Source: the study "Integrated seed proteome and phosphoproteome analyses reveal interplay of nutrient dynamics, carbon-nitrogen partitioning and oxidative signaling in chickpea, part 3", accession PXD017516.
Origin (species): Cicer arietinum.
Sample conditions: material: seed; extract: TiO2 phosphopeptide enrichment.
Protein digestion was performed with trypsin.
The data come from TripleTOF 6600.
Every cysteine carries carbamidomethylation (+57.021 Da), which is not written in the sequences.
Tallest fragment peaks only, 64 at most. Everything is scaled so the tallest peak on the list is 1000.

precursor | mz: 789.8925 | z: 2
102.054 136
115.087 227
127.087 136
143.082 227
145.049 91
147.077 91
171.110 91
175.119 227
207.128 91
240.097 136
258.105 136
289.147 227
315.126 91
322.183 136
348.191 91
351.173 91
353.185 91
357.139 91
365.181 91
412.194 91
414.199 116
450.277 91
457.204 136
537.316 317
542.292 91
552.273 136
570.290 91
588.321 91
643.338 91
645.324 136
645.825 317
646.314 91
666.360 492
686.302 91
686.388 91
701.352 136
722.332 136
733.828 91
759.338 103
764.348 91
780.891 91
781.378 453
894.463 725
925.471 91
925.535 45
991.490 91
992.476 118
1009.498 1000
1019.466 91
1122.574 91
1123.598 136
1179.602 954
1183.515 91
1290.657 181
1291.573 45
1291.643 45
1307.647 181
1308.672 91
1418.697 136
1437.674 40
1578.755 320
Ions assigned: 175.119 y1 | 322.183 y2 | 450.277 y3 | 537.316 y4 | 666.360 y5 | 781.378 y6 | 894.463 y7 | 1009.498 y8 | 1122.574 y9 | 1179.602 y10 | 1307.647 y11 | 143.082 b2 | 457.204 b5 | 570.290 b6 | 764.348 y6-NH3 | 991.490 y8-H2O | 992.476 y8-NH3 | 1290.657 y11-NH3 | 645.324 y11-H2O 2+ | 645.825 y11-NH3 2+ | 1418.697 y12-H2O | 552.273 b6-H2O | 115.087 a2 | 542.292 a6 | 780.891 prec-H2O 2+ | 414.199 int(QGID) | 102.054 immonium E
Hits:
* AAEQGIDIDESKFR (99%)
Monoisotopic mass: 1577.7686 Da
Precursor mass error: +1.2 ppm
Backbone bonds with an ion: 12 of 13
Order taken from the database: none